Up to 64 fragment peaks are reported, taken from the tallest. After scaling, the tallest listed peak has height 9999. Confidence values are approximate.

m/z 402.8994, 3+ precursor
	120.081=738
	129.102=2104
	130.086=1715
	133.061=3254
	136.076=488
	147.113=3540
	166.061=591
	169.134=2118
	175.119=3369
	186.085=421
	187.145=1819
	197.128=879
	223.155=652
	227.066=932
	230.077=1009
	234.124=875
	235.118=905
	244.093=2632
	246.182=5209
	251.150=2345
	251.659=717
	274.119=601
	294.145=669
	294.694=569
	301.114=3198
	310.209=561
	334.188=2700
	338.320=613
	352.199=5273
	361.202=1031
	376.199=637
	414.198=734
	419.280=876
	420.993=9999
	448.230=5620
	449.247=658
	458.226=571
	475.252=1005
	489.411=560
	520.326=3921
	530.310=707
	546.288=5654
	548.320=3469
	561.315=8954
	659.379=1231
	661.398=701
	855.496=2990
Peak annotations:
* 147.11 = y1 +K
* 246.18 = y2 +V
* 475.25 = y4 +ND
* 546.29 = y5 +A
* 659.38 = y6 +L
* 855.50 = y8 +PV
* 352.20 = b3 +TLH
* 449.25 = b4 +P
* 548.32 = b5 +V
* 661.40 = b6 +L
* 129.10 = y1-H2O
* 130.09 = y1-NH3
* 458.23 = y4-NH3
* 197.13 = b2-H2O
* 334.19 = b3-H2O
* 530.31 = b5-H2O
* 187.15 = a2
* 520.33 = a5
* 301.11 = internal AND
* 414.20 = internal LAND
Best candidate: TLHPVLANDVK, 99%
Chemical formula: C54H91N15O16
Share of listed intensity explained: 48%
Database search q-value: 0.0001
Protein: Aminopeptidase (LOC113497103, A0A7E5VVH8)
Precursor neutral mass: 1205.676 Da
Order taken from the database: T1-H3, N8-D9

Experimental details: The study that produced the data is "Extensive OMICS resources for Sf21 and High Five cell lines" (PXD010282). The study covers Spodoptera frugiperda and Trichoplusia ni. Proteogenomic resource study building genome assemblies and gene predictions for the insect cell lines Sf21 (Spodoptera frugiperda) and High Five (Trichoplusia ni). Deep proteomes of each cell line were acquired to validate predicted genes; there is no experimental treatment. Sample details: strain: High Five; material: cells; extract: tryptic peptides, high pH reversed-phase prefractionated; method: MaxQuant Andromeda peak list, HCD FTMS. Enzyme used for proteolysis: trypsin. Charge deconvolution was applied to those fragments whose charge was readable.